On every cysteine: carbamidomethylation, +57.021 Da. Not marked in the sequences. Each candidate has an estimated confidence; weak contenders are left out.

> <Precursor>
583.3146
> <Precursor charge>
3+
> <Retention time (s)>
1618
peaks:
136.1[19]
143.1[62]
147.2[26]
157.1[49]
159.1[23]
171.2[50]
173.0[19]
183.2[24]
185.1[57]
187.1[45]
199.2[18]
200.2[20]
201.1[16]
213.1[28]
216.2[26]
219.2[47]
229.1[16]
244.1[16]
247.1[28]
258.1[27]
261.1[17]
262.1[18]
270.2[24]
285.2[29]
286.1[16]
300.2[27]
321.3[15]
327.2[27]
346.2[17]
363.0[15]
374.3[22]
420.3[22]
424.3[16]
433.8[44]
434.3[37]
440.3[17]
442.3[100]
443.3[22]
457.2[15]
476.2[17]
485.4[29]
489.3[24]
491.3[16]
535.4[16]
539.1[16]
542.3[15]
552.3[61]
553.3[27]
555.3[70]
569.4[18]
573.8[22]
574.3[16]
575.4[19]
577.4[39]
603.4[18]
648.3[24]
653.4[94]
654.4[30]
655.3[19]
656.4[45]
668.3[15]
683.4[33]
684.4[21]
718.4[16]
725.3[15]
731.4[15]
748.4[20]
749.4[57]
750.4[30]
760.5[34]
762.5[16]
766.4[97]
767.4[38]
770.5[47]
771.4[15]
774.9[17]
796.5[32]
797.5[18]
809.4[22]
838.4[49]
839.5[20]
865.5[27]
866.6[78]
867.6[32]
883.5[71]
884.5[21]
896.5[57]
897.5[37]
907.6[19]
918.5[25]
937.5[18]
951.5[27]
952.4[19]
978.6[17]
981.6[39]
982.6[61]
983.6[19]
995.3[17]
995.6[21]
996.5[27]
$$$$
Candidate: SKPDNIDLVLTGNYAK
Conf.: very strong
Other possibilities: none in contention
Monoisotopic mass: 1746.9152 Da; Intensity explained: 32%; Bond coverage: 9 of 15; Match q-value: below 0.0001; Taxon: Nitrosopumilus maritimus; Order not shown by the fragments: S1-K2, D4-N5, I6-D7, G12-A15
Identified fragments:
- 147.2: y1
- 552.3: y5
- 653.4: y6
- 766.4: y7
- 865.5: y8
- 978.6: y9
- 718.4: y13++
- 216.2: b2
- 157.1: b3++
- 542.3: b5
- 770.5: b7
- 883.5: b8
- 442.3: b8++
- 982.6: b9
- 200.2: y2-H2O
- 748.4: y7-H2O
- 199.2: b2-NH3
- 577.4: precursor-H2O+++
- 136.1: immonium Y
- 553.3: y5 M+1
- 654.4: y6 M+1
- 767.4: y7 M+1
- 771.4: b7 M+1
- 884.5: b8 M+1
- 983.6: b9 M+1

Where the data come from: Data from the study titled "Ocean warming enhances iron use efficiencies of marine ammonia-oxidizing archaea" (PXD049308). The specimen is from Nitrosopumilus maritimus SCM1. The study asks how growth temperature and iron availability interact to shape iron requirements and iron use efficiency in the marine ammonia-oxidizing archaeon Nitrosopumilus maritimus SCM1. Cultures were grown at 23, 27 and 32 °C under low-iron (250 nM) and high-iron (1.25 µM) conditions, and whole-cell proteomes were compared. Sample conditions: strain: SCM1; material: whole cells; medium: trace metal clean medium with 1 mM ammonia. Digestion enzyme: trypsin. Measurements were performed with Orbitrap Fusion as the instrument. Fragments were measured at unit resolution, so match them within 0.5 m/z.